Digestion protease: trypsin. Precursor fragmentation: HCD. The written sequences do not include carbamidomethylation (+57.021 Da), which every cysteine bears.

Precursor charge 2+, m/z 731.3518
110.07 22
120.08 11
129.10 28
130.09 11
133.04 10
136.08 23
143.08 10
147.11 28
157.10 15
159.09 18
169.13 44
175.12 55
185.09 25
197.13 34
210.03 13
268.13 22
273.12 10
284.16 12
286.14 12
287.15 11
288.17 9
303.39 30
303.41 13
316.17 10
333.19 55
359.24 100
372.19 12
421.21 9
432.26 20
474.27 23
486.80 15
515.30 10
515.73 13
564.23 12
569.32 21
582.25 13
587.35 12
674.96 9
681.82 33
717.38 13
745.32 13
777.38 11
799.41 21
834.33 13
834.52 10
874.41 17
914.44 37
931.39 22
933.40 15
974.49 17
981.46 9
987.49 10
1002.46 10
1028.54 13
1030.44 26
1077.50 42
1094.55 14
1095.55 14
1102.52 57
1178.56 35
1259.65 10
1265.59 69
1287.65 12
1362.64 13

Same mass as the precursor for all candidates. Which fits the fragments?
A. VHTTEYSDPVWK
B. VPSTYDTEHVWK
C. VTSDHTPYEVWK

B, sequence VPSTYDTEHVWK. Matched b and y ions per candidate: 8 for A, 15 for B and 7 for C.

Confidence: probable
Assignments: 147.11 -> y1, 333.19 -> y2, 432.26 -> y3, 569.32 -> y4, 799.41 -> y6, 914.44 -> y7, 1077.50 -> y8, 1178.56 -> y9, 1265.59 -> y10, 1362.64 -> y11, 681.82 -> y11^2, 197.13 -> b2, 284.16 -> b3, 1030.44 -> b9, 515.73 -> b9^2, 129.10 -> y1-18, 130.09 -> y1-17, 316.17 -> y2-17, 169.13 -> a2, 1002.46 -> a9, 157.10 -> internal PS-28, 185.09 -> internal PS, 268.13 -> internal PST-18, 286.14 -> internal PST, 564.23 -> internal PSTYD, 110.07 -> imm(H), 136.08 -> imm(Y), 159.09 -> imm(W)